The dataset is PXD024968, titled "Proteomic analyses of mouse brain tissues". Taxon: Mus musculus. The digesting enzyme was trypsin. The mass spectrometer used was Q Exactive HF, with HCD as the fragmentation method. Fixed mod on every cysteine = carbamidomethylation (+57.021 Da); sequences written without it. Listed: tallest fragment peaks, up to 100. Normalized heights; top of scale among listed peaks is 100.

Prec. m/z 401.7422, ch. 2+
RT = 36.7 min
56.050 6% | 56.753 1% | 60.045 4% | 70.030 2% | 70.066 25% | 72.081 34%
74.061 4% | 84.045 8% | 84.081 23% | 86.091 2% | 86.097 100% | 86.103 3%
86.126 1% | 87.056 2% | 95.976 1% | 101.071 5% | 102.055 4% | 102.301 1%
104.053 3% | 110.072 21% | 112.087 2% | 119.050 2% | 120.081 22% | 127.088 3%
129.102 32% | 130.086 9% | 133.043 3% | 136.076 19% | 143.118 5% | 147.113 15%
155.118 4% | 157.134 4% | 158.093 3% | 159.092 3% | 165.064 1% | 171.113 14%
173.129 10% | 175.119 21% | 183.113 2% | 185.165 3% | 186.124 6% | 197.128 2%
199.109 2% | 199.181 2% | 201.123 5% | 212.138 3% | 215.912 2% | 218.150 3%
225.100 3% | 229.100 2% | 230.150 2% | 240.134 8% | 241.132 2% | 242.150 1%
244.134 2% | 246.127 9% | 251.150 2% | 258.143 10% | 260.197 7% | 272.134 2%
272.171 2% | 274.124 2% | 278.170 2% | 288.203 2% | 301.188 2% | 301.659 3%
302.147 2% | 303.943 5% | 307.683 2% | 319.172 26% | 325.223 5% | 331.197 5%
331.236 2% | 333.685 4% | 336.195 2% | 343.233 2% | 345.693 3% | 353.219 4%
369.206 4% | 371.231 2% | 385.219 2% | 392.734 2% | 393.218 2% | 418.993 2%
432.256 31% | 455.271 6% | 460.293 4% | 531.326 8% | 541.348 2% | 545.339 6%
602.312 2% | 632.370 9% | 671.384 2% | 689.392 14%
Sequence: LGSLERK
Confidence: 98%
Matched intensity: 46%
Bonds covered: 5 of 6
Species: Mus musculus
Observed mass: 801.470 Da
Residues the ladder does not order: E5-R6
Peaks accounted for: 60.045: immonium S, 84.045: immonium E-H2O, 84.081: immonium K-NH3, 86.097: immonium L/I, 102.055: immonium E, 112.087: immonium R-NH3, 129.102: y1-H2O, 130.086: y1-NH3, 143.118: a2, 147.113: y1, 171.113: b2, 230.150: a3, 240.134: b3-H2O, 258.143: b3, 307.683: y5-H2O++, 336.195: y6-H2O++, 343.233: a4, 353.219: b4-H2O, 371.231: b4, 392.734: precursor-H2O++, 432.256: y3, 545.339: y4, 632.370: y5, 671.384: y6-H2O, 689.392: y6